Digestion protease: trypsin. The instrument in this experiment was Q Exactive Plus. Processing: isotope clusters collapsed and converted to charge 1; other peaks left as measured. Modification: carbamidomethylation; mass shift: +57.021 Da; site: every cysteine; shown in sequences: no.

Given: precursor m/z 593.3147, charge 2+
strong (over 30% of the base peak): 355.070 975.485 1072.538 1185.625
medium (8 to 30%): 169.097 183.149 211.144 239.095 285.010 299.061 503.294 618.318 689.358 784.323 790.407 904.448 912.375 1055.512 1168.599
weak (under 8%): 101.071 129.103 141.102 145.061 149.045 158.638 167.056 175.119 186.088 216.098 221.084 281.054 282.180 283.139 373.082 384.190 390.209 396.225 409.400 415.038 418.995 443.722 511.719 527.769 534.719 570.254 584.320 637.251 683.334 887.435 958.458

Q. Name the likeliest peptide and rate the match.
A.
- LPANTADISQR, probability 99%

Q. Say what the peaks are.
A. {"101.07": "immonium Q", "141.10": "internal PA-CO", "169.10": "internal PA", "175.12": "y1", "183.15": "a2", "186.09": "internal AN", "211.14": "b2", "216.10": "internal NT", "282.18": "b3", "283.14": "internal PAN", "384.19": "internal PANT", "390.21": "y3", "396.23": "b4", "443.72": "y8-H2O(2+)", "503.29": "y4", "527.77": "y10-H2O(2+)", "570.25": "internal PANTAD", "618.32": "y5", "683.33": "b7", "689.36": "y6", "790.41": "y7", "904.45": "y8", "958.46": "y9-NH3", "975.49": "y9", "1055.51": "y10-NH3", "1072.54": "y10", "1185.63": "precursor"}